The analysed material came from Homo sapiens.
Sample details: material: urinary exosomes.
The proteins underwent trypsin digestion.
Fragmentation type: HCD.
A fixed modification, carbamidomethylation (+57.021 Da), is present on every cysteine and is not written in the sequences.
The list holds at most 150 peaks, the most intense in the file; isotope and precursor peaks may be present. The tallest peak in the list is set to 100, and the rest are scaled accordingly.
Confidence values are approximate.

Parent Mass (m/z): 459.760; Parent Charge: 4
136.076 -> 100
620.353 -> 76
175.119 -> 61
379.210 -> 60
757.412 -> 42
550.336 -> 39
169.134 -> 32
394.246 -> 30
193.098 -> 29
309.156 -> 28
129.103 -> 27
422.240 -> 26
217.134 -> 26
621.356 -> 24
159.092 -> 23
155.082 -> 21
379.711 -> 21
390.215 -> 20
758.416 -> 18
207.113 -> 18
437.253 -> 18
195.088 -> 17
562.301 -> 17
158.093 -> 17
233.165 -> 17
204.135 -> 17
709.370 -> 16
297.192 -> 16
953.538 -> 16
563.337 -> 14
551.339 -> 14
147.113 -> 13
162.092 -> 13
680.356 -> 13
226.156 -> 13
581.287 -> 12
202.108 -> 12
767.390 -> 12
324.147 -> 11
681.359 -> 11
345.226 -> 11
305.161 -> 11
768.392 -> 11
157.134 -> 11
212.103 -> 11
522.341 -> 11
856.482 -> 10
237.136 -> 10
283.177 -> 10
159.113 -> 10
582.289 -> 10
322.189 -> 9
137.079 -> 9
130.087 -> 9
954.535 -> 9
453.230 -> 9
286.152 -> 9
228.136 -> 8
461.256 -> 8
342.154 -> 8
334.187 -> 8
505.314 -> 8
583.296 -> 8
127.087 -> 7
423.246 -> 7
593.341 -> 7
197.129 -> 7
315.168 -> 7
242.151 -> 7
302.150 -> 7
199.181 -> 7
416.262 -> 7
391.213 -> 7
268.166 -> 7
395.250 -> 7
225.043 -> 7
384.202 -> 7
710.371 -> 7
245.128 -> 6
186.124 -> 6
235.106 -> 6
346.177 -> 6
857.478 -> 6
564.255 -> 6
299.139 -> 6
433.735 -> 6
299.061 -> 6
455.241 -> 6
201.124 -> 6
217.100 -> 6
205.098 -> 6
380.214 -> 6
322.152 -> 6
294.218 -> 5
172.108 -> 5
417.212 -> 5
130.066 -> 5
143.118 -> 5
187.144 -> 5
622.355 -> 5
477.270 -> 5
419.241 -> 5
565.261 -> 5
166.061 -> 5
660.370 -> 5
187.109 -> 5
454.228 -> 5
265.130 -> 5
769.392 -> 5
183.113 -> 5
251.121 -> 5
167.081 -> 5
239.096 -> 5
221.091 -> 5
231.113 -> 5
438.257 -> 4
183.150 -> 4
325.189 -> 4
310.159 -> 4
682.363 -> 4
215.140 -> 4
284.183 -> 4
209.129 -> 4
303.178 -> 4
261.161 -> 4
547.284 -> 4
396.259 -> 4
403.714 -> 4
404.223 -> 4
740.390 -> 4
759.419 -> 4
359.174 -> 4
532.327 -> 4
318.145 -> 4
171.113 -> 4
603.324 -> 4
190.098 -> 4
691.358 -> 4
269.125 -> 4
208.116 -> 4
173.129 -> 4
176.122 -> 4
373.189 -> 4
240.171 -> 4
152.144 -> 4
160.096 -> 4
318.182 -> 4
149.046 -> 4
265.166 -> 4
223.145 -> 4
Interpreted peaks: y1 175.119, y2 303.178, y3 416.262, y4 563.337, y5 620.353, y6 757.412, y6^2+ 379.210, y7 856.482, y8 953.538, y8^2+ 477.270, b2 226.156, b3 283.177, b5 437.253, b6 550.336, y1-NH3 158.093, y2-NH3 286.152, y5-NH3 603.324, y6-NH3 740.390, b2-NH3 209.129, b3-H2O 265.166, b5-H2O 419.241, b6-H2O 532.327, a6 522.341, int(GPG) 212.103, int(PGL) 268.166, int(PGPG) 309.156, int(GYP) 318.145, int(GFL) 318.182, int(GPGL) 325.189, int(PVH) 334.187, int(GYPV) 417.212, int(PGPGL) 422.240, int(HGFL) 455.241, immonium Y 136.076, immonium Y 13C 137.079, y1 13C 176.122, b3 13C 284.183, int(PGPG) 13C 310.159, y6^2+ 13C 379.711, y6^2+ 13C2 380.214, int(PGPGL) 13C 423.246, b5 13C 438.257, b6 13C 551.339, y5 13C 621.356, y5 13C2 622.355, y6 13C 758.416, y6 13C2 759.419, y7 13C 857.478, y8 13C 954.535
Possible identities:
#1 KPGPGLIGYPVHGFLQR (strong, 90%)
PTMs: none
Protein match: FRAS1-related extracellular matrix protein 1 (FREM1, Q5H8C1)
Position in protein: 573-589
Protein's organism: Homo sapiens
Measured neutral mass: 1835.011 Da
Residues the ladder does not order: K1-P2, P4-G5, I7-Y9